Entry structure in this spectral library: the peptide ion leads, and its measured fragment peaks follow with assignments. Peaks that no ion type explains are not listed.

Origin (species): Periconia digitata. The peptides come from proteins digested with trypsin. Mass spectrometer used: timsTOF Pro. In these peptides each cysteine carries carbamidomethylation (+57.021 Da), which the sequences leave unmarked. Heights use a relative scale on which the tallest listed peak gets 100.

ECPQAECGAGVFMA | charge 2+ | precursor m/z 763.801
[426.196:22](internal PQAE) [515.186:9](b4) [586.219:22](b5) [652.302:20](y7) [715.266:31](b6) [812.338:26](y8)
[875.291:17](b7) [1003.359:35](b9) [1060.379:86](b10) [1159.442:100](b11) [1288.488:23](b12-H2O) [1306.532:42](b12)
Estimated confidence: very high

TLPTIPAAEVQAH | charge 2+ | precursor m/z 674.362
[312.188:2](b3) [355.167:3](y3) [395.225:3](b4-H2O) [411.700:4](y8^2) [413.231:1](b4) [508.311:8](b5-H2O)
[583.279:3](y5) [654.310:7](y6) [725.345:3](y7) [804.392:1](y8-H2O) [822.405:100](y8) [935.493:14](y9)
[1036.545:4](y10) [1115.557:5](y11-H2O) [1133.599:72](y11)
Estimated confidence: very high

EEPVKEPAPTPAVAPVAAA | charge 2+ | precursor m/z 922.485
[268.161:1](internal PAV) [339.202:2](internal PAVA) [428.245:10](y5) [499.281:7](y6) [695.377:2](y15^2) [712.342:4](b6)
[757.392:1](b15^2) [766.440:3](y9) [862.417:1](b8-H2O) [913.975:2](parent-NH3^2) [964.543:2](y11) [1060.528:1](b10-H2O)
[1078.543:3](b10) [1327.691:2](b13-H2O) [1345.688:6](b13) [1398.721:4](b14-H2O) [1416.734:15](b14) [1567.857:1](y17-H2O)
[1585.886:18](y17) [1612.835:8](b16) [1683.886:17](b17) [1714.899:1](y18) [1754.924:12](b18) [1843.971:100](parent)
Estimated confidence: very high